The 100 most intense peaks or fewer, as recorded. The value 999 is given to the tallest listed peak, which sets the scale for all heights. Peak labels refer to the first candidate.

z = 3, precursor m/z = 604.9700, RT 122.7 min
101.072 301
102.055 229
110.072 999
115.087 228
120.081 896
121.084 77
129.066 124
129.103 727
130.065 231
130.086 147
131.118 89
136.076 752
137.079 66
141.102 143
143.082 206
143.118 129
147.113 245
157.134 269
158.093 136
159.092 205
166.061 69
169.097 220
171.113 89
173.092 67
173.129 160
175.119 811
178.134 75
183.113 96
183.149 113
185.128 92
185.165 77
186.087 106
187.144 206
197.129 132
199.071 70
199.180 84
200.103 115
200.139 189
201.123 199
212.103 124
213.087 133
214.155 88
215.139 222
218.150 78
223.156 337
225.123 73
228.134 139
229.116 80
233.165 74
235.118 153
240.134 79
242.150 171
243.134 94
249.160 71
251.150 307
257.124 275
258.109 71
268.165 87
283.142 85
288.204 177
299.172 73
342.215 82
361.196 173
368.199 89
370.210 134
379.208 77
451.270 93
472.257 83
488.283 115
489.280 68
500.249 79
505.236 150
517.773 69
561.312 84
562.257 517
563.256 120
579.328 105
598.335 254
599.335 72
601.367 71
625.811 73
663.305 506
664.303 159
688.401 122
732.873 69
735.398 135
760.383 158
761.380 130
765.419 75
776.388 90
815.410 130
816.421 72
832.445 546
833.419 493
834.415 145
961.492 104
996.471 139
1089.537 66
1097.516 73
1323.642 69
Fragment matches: 101.072 = Imm-Q, 115.087 = a(2), 120.081 = Imm-F, 121.084 = Imm-F iso1, 136.076 = Imm-Y, 137.079 = Imm-Y iso1, 143.082 = b(2), 158.093 = y(1)-NH3, 175.119 = y(1), 257.124 = b(3), 299.172 = internal-ANL, 342.215 = a(4), 370.210 = b(4), 500.249 = b(5)-NH3, 505.236 = y(4), 562.257 = y(5), 563.256 = y(5) iso1, 663.305 = y(6), 664.303 = y(6) iso1, 776.388 = y(7), 815.410 = y(8)-H2O, 816.421 = y(8)-H2O iso1, 833.419 = y(8), 834.415 = y(8) iso1, 996.471 = y(9), 1097.516 = y(10)
Sequences that fit:
1) AANLFAQTYGLTGSQDR - very high
PTMs: none
Monoisotopic mass: 1811.8802 Da
Share of listed intensity explained: 37%
Backbone bonds with an ion: 11 of 16
Protein match: Ubiquitin-like modifier-activating enzyme 1 (UBA1, P22314)
Location: 768-784
Precursor neutral mass: 1811.888 Da
Residues whose order the peaks leave open: F5-Q7, S14-D16

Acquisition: This one is from Homo sapiens. Sample details: material: peripheral blood mononuclear cells; treatment: untreated control; extract: cytoplasmic proteins; method: LC-MS/MS, Q Exactive. Precursor fragmentation: HCD.